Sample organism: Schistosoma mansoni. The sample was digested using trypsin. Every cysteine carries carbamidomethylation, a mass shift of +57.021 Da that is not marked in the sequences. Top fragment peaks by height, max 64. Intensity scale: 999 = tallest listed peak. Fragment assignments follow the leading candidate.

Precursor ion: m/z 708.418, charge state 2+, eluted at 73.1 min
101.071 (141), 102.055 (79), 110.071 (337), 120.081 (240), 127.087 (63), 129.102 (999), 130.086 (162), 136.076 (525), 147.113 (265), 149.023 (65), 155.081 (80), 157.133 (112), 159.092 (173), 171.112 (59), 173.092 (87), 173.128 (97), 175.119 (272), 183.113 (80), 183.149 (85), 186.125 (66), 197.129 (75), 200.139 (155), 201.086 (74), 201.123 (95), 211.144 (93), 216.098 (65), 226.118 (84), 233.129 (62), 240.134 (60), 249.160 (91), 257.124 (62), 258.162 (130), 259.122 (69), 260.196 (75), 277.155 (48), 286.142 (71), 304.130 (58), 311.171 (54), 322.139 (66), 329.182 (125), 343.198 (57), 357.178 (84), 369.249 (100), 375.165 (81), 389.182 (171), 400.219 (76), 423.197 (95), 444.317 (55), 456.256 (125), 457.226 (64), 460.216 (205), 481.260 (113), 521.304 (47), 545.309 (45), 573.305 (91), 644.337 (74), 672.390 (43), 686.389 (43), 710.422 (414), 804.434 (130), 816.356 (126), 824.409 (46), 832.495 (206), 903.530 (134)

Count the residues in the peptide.
13 residues.

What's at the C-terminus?
The residue is lysine (K).

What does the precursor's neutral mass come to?
A neutral mass of 1414.821 Da follows from (m/z − 1.00728) × 2.

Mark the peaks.
101.071 [imm. Q], 102.055 [imm. E], 129.102 [y1-H2O], 130.086 [y1-NH3], 136.076 [imm. Y], 147.113 [y1], 183.113 [b2-NH3], 200.139 [b2], 260.196 [y2], 311.171 [b3-H2O], 329.182 [b3], 389.182 [int. PYQ], 400.219 [b4], 444.317 [y4], 460.216 [int. APYQ], 573.305 [int. PYQAI], 686.389 [int. PYQAIL], 832.495 [y7], 903.530 [y8]

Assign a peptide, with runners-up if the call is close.
* AKEAIAPYQAILK - 99%

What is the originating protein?
Large ribosomal subunit protein uL13 (G4VQW2), residues 186 to 198.

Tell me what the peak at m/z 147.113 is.
You are looking at y1 at m/z 147.113, which corresponds to the last residue (K), charge 1+.